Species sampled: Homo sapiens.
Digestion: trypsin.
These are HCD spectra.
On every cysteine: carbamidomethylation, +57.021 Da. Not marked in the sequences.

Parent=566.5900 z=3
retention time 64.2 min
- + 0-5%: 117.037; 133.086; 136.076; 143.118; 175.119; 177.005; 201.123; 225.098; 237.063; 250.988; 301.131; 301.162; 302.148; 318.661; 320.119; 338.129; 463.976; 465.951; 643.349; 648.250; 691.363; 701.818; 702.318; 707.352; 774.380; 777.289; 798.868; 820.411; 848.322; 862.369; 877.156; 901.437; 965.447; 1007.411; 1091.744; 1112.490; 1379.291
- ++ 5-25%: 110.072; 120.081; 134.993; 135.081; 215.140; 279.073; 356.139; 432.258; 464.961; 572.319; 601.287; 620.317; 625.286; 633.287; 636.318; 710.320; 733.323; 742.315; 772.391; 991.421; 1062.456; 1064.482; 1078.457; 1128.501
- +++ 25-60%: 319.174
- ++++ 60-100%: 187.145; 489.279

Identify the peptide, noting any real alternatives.
* TLMSHYEEAM[+15.9949]GLSGR	90%

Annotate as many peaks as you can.
a2 = 187.145, y5 = 489.279, y3 = 319.174, b2 = 215.140, y13^2+ = 742.315, y4 = 432.258, y11^2+ = 633.287, y13-CH4SO^2+ = 710.320, internal-MSH = 356.139, y10 = 1128.501, immonium H = 110.072, b9 = 1062.456, y6 = 636.318, y6-CH4SO = 572.319, b8 = 991.421, y11-CH4SO^2+ = 601.287, internal-MSH-H2O = 338.129, immonium Y = 136.076, internal-SH = 225.098, b7 = 862.369, y9-CH4SO = 901.437, y6^2+ = 318.661, y7-CH4SO = 643.349, y7 = 707.352, y3-NH3 = 302.148, internal-HY = 301.131, y9 = 965.447, y1 = 175.119, y14^2+ = 798.868, y3-H2O = 301.162, internal-LS = 201.123

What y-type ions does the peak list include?
y1, y3, y4, y5, y6, y7, y9, y10, y11, y13 and y14.